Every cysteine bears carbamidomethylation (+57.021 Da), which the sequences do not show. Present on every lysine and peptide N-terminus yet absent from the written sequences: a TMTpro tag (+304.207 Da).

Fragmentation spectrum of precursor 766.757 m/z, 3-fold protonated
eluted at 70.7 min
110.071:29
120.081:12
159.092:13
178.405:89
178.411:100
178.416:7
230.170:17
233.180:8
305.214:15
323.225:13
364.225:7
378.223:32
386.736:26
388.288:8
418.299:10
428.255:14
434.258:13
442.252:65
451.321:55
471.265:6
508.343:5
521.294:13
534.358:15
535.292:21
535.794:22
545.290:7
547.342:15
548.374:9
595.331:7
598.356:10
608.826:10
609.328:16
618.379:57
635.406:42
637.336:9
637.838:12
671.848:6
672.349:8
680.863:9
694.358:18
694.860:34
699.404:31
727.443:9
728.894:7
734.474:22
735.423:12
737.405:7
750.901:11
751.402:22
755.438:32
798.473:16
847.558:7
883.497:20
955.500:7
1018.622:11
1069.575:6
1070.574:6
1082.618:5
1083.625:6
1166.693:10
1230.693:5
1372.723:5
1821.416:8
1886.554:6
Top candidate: ELAHQWFGNLVTM(ox)K 0.99
Mods: oxidation on M13
Protein: Leucyl-cystinyl aminopeptidase (LNPEP, Q9UIQ6)
Taxon: Homo sapiens
Matched peaks: b5++ 442.252 | b3 618.379 | y1 451.321 | y3-CH4SO 635.406 | b4 755.438 | b4++ 378.223 | y3 699.404 | H immonium 110.071 | y4-CH4SO 734.474 | b6++ iso1 535.794 | b6++ 535.292 | b5 883.497 | b9++ 694.358 | y4 798.473 | cleaved tag 305.214 | y2-CH4SO 534.358 | b2 547.342 | W immonium 159.092 | b1 434.258 | b8++ iso1 637.838 | F immonium 120.081 | b10++ 750.901 | y7-CH4SO 1018.622 | y2 598.356 | b7++ 608.826 | a4 727.443 | b8++ 637.336 | y5-CH4SO 847.558 | b6 iso1 1070.574 | b6 1069.575 | y7 iso1 1083.625 | y7 1082.618

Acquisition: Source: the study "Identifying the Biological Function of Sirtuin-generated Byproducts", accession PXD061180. Origin (species): Homo sapiens. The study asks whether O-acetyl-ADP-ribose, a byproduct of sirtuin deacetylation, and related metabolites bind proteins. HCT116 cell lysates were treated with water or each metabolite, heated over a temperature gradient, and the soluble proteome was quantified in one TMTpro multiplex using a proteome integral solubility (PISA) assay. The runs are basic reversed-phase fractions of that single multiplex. Experimental condition: strain: HCT116; material: cell lysate; extract: soluble fraction after 48-58 °C heat gradient; multiplexed treatments: water control, O-acetyl-ADP-ribose, ADP-ribose, nicotinamide, NAD, AMP (1 mM each). Peptides were generated by digestion with trypsin. The fragmentation method was HCD, and the measurements were made on Orbitrap Fusion Lumos.